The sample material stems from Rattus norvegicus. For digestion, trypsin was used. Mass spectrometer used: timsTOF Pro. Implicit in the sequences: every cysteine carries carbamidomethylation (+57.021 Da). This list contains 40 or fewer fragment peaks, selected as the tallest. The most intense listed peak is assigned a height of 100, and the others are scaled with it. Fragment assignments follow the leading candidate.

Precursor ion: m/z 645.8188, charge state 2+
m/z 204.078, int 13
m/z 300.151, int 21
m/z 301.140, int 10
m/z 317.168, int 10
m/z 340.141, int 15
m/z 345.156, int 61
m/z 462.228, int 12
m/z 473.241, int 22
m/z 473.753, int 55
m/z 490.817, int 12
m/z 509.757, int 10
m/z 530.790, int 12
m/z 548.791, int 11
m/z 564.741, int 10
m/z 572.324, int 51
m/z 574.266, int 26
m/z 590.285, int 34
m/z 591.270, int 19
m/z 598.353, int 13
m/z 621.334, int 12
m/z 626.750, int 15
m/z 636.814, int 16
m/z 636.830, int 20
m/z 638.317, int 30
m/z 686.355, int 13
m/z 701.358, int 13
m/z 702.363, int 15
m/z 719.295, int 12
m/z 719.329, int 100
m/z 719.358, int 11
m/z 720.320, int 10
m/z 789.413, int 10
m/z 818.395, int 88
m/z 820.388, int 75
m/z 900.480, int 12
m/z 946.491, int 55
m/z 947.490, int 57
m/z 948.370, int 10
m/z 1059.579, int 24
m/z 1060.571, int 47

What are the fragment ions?
462.228 -> y(4)+; 590.285 -> y(5)+ +Q; 719.329 -> y(6)+ +E; 818.395 -> y(7)+ +V; 946.491 -> y(8)+ +K; 473.753 -> y(8)++; 1059.579 -> y(9)+ +I; 345.156 -> b(3)+ +CAI; 572.324 -> b(5)+ +KV; 701.358 -> b(6)+ +E; 204.078 -> a(2)+; 317.168 -> a(3)+; 636.814 -> parent-H2O++; 947.490 -> y(8)+ 13C

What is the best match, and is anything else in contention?
CAIKVEQSAER
Estimated probability: 0.99
Could also be: n/a